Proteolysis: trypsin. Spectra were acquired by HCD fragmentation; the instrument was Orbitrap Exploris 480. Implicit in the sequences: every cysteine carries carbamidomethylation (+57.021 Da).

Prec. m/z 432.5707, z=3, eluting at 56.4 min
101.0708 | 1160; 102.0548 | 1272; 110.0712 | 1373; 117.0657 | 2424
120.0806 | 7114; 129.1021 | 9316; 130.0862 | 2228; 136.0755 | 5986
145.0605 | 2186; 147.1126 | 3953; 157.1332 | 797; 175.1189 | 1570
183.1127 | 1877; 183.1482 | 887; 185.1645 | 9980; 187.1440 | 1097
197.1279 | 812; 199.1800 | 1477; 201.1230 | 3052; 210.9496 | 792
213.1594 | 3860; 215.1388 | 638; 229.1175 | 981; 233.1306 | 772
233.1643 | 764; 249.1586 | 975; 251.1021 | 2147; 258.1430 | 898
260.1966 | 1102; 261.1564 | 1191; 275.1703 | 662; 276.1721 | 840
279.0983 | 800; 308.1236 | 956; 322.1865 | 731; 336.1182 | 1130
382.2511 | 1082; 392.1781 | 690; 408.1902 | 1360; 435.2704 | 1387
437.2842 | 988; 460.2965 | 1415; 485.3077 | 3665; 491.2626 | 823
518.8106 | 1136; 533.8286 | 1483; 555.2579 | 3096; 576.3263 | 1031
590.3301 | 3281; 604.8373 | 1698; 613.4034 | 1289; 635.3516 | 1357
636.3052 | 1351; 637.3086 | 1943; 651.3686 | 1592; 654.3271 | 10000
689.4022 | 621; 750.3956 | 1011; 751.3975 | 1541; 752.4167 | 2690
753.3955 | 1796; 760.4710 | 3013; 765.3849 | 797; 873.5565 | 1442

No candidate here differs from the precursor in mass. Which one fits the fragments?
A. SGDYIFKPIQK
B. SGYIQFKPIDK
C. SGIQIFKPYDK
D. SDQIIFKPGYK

Candidate A, SGDYIFKPIQK.

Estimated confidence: 99%
Fragment annotation: 129.1021 y1-H2O, 120.0806 imm. F, 136.0755 imm. Y, 147.1126 y1, 485.3077 y4, 760.4710 y6, 117.0657 a2, 130.0862 y1-NH3, 145.0605 b2, 604.8373 y10²⁺, 873.5565 y7, 613.4034 y5, 101.0708 imm. Q, 518.8106 y8²⁺, 336.1182 int(GDY), 576.3263 y9²⁺, 437.2842 y7²⁺, 258.1430 y2-NH3, 392.1781 int(DYI), 275.1703 y2